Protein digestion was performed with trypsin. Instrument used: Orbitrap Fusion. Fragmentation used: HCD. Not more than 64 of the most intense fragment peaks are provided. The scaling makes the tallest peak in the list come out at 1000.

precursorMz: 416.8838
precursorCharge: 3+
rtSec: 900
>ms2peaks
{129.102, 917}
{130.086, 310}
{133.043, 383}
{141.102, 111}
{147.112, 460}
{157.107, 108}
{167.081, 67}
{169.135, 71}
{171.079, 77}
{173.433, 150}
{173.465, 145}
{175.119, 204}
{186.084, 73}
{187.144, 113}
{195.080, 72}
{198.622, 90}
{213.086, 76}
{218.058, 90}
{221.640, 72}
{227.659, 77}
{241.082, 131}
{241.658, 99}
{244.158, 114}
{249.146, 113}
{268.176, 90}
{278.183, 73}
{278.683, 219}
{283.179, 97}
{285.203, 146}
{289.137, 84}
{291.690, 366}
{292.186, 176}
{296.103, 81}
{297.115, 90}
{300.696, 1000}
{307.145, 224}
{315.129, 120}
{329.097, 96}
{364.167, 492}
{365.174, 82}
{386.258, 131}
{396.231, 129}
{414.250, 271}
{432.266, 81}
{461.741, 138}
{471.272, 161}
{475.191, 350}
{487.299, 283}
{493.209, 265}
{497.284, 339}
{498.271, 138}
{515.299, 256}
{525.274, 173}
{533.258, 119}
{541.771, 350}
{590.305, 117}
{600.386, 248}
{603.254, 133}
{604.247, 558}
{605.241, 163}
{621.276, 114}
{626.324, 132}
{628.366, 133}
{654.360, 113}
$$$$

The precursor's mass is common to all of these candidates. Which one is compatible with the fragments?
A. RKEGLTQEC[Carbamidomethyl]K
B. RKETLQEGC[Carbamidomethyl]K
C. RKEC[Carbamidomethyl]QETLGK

Answer: B

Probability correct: 0.99
Peaks accounted for: 129.10 y1-H2O+, 604.25 y5-NH3+, 364.17 y3+, 147.11 y1+, 133.04 immonium C(cam), 475.19 y4-H2O+, 497.28 b4-H2O+, 130.09 y1-NH3+, 487.30 a4+, 414.25 b3+, 493.21 y4+, 515.30 b4+, 600.39 a5+, 307.15 y2+, 285.20 b2+, 498.27 b4-NH3+, 603.25 y5-H2O+, 628.37 b5+, 386.26 a3+, 396.23 b3-H2O+, 315.13 int QEG, 621.28 y5+, 249.15 b4-H2O++, 268.18 b2-NH3+, 198.62 b3-H2O++, 289.14 y2-H2O+